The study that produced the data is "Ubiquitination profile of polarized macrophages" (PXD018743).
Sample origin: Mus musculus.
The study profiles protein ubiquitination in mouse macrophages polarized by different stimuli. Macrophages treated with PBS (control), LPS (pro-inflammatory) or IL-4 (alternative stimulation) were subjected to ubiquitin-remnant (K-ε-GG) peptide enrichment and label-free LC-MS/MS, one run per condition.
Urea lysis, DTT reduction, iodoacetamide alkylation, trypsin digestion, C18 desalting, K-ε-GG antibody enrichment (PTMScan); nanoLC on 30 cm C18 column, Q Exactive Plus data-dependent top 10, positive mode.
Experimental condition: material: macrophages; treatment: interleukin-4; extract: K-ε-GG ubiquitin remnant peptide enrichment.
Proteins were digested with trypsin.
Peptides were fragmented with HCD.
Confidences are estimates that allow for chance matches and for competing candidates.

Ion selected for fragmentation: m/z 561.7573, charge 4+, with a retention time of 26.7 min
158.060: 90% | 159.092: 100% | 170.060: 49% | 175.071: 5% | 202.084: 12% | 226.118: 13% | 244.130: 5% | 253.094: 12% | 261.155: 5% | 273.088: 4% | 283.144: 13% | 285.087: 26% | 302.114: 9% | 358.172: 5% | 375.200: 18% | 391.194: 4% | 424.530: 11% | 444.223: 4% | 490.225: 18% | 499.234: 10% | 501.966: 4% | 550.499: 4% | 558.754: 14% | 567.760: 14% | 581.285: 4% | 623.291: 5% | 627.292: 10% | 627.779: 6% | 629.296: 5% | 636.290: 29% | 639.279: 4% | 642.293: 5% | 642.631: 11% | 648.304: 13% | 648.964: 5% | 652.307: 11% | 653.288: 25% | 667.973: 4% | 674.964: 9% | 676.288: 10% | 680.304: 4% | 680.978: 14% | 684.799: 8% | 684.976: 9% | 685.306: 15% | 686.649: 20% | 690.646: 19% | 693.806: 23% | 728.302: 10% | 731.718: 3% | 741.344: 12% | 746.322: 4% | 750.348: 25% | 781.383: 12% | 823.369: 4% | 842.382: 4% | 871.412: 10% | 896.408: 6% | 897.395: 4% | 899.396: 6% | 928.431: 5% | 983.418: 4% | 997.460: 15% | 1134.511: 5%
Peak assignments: 261.16 = y(2), 375.20 = y(3), 490.23 = y(4), 653.29 = y(5), 781.38 = y(6), 391.19 = y(6)++, 896.41 = y(7), 997.46 = y(8), 499.23 = y(8)++, 1134.51 = y(9), 567.76 = y(9)++, 636.29 = y(10)++, 424.53 = y(10)+++, 693.81 = y(11)++, 750.35 = y(12)++, 871.41 = y(13)++, 581.29 = y(13)+++, 928.43 = y(14)++, 648.30 = y(15)+++, 686.65 = y(16)+++, 302.11 = b(2), 244.13 = y(2)-NH3, 358.17 = y(3)-NH3, 558.75 = y(9)-H2O++, 627.29 = y(10)-H2O++, 627.78 = y(10)-NH3++, 684.80 = y(11)-H2O++, 741.34 = y(12)-H2O++, 728.30 = b(5)-NH3, 983.42 = b(15)-H2O++, 253.09 = internal DH, 159.09 = imm(W)
Likeliest peptide: WDSNK[GG]IDHHTDKYDNNK (99%)
Formula: C95H138N30O34; Calculated mass: 2242.9992 Da; Matched intensity: 55%; Backbone bonds with an ion: 15 of 16; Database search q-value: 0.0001; Source protein: Coagulation factor XIII A chain (F13a1, Q8BH61); Protein positions: 58-74; Species: Mus musculus; Precursor neutral mass: 2243.000 Da